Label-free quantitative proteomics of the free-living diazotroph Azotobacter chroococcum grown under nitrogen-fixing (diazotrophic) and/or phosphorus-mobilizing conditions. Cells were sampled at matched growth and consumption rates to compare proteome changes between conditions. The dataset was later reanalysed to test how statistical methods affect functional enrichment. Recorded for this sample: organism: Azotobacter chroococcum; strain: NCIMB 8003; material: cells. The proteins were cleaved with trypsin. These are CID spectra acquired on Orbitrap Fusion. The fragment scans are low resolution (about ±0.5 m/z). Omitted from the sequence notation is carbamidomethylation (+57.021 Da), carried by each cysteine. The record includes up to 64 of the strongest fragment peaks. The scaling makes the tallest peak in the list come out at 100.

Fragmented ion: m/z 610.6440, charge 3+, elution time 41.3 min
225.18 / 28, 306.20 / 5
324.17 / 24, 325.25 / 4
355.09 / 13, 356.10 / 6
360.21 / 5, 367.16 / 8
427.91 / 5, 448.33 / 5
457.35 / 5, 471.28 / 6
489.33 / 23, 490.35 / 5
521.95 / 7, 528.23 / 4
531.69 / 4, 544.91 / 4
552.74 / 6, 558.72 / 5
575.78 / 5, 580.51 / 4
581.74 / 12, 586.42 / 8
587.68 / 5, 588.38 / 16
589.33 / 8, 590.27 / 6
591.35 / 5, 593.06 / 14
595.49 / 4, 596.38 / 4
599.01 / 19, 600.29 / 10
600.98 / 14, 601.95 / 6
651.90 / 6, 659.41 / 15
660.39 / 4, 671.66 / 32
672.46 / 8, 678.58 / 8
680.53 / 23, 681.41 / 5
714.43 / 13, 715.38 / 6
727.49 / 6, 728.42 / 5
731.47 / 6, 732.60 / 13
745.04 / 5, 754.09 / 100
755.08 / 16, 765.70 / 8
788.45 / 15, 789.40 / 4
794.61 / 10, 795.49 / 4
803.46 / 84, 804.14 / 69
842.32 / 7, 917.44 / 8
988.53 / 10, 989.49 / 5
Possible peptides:
  SHVFGWKAEEAVENAR (near certain, 99%)
Modifications: none; Chemical formula: C81H120N24O25; Theoretical neutral mass: 1828.8856 Da; Mass error: +13.4 ppm; Cleavages seen: 13 of 15
Fragment annotation:
y3: 360.21
y4: 489.33
y5: 588.38
y6: 659.41
y7: 788.45
y8: 917.44
y9: 988.53
y11(2+): 651.90
y12(2+): 680.53
y13(2+): 754.09
y14(2+): 803.46
y15(3+): 581.74
b2: 225.18
b3: 324.17
b5: 528.23
b6: 714.43
b8(2+): 457.35
b9(2+): 521.95
b10(2+): 586.42
b12(2+): 671.66
y14-H2O(2+): 794.61
b3-H2O: 306.20
y4 M+1: 490.35
y5 M+1: 589.33
y6 M+1: 660.39
b6 M+1: 715.38
y7 M+1: 789.40
y9 M+1: 989.49